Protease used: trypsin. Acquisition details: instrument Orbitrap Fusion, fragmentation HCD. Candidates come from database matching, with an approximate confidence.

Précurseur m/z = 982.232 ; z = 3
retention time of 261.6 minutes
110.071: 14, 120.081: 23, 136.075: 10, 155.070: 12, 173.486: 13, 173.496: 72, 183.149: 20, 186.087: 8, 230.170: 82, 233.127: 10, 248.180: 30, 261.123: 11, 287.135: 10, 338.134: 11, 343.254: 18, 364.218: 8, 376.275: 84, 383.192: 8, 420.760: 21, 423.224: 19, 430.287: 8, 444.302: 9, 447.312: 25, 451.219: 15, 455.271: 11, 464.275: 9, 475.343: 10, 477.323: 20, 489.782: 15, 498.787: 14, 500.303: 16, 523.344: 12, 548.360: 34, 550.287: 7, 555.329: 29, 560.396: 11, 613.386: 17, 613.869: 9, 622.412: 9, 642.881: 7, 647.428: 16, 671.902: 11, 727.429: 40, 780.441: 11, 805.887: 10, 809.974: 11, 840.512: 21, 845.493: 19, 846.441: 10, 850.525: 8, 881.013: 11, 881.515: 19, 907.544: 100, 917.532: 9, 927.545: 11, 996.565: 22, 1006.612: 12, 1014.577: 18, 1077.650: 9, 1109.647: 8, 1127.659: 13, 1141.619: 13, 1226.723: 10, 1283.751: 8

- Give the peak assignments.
  136.075,imm. Y
230.170,intact tag
287.135,int. SQA
376.275,y1
477.323,y2
500.303,b3
548.360,y3
613.386,b4
647.428,y4
727.429,b5
840.512,b6
907.544,y6
927.545,b7
996.565,b8-H2O
1006.612,y7
1014.577,b8
1077.650,y8
1127.659,b9
1226.723,b10
1283.751,b11

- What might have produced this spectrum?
  [TMT6plex]-GNVINISSLVGAIGQSQAVPYVATK[TMT6plex]
Confidence in the match: 99%
Other candidates: none found